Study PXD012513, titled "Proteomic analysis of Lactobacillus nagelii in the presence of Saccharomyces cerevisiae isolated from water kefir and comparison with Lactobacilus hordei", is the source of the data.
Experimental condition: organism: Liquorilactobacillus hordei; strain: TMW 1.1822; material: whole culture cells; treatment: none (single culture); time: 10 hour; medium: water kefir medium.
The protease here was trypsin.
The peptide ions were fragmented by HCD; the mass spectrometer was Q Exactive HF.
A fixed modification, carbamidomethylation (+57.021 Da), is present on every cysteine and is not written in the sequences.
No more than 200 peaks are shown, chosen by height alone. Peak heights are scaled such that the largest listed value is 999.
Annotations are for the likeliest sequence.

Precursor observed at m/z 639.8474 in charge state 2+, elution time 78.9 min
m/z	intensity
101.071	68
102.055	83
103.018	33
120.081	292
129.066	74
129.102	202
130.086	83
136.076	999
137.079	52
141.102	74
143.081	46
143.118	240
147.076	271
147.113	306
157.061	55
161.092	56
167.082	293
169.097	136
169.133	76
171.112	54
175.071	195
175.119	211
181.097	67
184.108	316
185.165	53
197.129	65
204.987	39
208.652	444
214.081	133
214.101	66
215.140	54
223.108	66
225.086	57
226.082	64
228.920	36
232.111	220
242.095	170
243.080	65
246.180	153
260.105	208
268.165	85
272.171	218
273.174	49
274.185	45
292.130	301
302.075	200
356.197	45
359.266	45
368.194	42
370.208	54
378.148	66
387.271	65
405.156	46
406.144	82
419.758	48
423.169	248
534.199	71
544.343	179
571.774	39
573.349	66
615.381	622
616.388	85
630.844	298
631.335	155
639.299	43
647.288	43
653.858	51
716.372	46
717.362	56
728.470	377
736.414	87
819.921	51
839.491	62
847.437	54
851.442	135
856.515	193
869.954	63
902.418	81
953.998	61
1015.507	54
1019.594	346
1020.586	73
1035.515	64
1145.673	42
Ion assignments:
* 136.076 = imm Y
* 615.381 = y6
* 728.470 = y7
* 1019.594 = y9
* 147.113 = y1
* 292.130 = int(YQ)
* 630.844 = p-H2O++
* 423.169 = b3
* 232.111 = a2
* 260.105 = b2
* 129.102 = y1-H2O
* 856.515 = y8
* 544.343 = y5
* 242.095 = b2-H2O
* 631.335 = p-NH3++
* 246.180 = y2
* 616.388 = y6 13C
* 130.086 = y1-NH3
* 406.144 = b3-NH3
* 902.418 = b8-H2O
* 534.199 = b4-NH3
* 101.071 = a1
* 243.080 = b2-NH3
* 839.491 = y8-NH3
* 1015.507 = b9-H2O
* 370.208 = int(IANA)
* 137.079 = imm Y 13C
* 405.156 = b3-H2O
* 359.266 = y3
* 647.288 = b5-NH3
Top candidate: QMYQIANALVK, 99%
Molecular formula: C57H95N15O16S | Theoretical neutral mass: 1277.6802 Da | Matched intensity: 52% | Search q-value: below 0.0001 | Source protein: Penicillin-binding protein (BSQ49_07740, A0A3S6QQ09) | Organism: Liquorilactobacillus hordei | Precursor neutral mass: 1277.680 Da | Residues whose order the peaks leave open: Q1-M2, N7-A8